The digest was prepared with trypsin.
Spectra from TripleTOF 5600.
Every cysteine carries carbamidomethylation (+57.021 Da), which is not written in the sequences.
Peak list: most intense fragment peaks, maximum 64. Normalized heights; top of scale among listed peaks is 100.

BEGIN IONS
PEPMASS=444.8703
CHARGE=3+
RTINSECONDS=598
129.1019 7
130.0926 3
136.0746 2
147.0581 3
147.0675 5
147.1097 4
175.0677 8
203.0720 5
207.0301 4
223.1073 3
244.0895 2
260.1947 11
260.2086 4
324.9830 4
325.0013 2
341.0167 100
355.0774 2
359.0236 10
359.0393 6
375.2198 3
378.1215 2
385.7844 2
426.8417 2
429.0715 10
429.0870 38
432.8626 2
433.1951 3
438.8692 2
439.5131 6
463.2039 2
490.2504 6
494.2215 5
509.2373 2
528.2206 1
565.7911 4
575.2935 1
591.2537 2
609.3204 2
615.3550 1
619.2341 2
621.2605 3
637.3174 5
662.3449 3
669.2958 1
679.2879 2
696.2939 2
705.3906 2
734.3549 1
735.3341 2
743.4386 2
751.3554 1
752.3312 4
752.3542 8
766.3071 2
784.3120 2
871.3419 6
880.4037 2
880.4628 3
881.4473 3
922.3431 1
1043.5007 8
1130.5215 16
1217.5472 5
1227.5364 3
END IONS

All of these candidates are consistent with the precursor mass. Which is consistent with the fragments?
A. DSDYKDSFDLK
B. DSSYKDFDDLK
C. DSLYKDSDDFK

It's B: DSSYKDFDDLK. b and y ions matched in the spectrum: 5 for A, 9 for B and 3 for C.

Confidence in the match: 99%
Peak labels: y9+ = 1130.5215, y2+ = 260.1947, y6+ = 752.3542, y8+ = 1043.5007, y1-H2O+ = 129.1019, y4+ = 490.2504, y5+ = 637.3174, y10+ = 1217.5472, y3+ = 375.2198, prec-H2O+++ = 438.8692, b6+ = 696.2939, y6-NH3+ = 735.3341, immonium Y = 136.0746